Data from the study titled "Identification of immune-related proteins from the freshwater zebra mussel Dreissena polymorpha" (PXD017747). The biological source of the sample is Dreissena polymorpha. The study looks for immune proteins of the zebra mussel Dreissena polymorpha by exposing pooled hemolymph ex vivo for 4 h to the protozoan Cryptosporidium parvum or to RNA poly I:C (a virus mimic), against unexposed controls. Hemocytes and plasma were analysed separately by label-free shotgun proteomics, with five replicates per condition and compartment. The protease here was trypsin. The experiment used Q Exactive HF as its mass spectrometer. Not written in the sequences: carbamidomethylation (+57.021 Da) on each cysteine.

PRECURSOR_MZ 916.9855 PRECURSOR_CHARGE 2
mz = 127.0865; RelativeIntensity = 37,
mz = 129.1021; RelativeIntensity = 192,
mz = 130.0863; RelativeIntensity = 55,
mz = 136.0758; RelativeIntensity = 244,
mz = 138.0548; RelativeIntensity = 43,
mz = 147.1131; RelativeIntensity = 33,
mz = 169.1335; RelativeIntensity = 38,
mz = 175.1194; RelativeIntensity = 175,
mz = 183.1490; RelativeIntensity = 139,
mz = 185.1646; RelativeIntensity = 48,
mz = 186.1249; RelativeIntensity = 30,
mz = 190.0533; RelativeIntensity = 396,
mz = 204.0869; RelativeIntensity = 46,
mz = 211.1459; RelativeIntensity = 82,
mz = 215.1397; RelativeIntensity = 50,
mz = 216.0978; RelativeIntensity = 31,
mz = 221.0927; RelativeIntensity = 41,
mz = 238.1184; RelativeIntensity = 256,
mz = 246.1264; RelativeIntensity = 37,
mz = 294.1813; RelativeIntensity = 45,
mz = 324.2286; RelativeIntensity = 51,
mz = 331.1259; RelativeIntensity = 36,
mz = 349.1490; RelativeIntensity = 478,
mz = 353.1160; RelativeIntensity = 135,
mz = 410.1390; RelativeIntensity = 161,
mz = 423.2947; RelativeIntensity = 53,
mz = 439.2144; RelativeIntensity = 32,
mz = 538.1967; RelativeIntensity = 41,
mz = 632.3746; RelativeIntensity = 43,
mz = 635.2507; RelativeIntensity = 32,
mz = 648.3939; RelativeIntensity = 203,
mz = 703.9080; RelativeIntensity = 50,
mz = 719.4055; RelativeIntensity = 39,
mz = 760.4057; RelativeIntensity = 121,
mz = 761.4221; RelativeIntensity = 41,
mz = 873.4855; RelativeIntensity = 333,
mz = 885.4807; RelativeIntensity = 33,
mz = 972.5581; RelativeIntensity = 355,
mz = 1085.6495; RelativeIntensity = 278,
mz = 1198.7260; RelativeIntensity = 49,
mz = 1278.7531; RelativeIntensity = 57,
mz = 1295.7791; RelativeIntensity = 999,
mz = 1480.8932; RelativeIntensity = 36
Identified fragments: 175.1194 -> y1 +R | 760.4057 -> y6 | 873.4855 -> y7 +L | 972.5581 -> y8 +V | 1085.6495 -> y9 +I | 1198.7260 -> y10 +I | 1295.7791 -> y11 +P | 648.3939 -> y11++ | 190.0533 -> b1 +[+42.0106]-M[+15.9949] | 353.1160 -> b2 +Y | 410.1390 -> b3 +G | 538.1967 -> b4 +Q | 635.2507 -> b5 +P | 1278.7531 -> y11-NH3 | 703.9080 -> y12-NH3++ | 183.1490 -> int PI-CO | 211.1459 -> int PI | 216.0978 -> int NT | 221.0927 -> int YG | 324.2286 -> int PII | 349.1490 -> int YGQ | 423.2947 -> int PIIV | 136.0758 -> immonium Y
Peptide candidates:
1. [+42.0106]-M[+15.9949]YGQPIIVLNQNTKR, probability 0.99
PTMs: acetylation on the N-terminus and oxidation on M1; Calculated monoisotopic mass: 1831.9615 Da; Mass error: -2.7 ppm; Explained intensity: 79%; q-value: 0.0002; Order taken from the database: N10-K14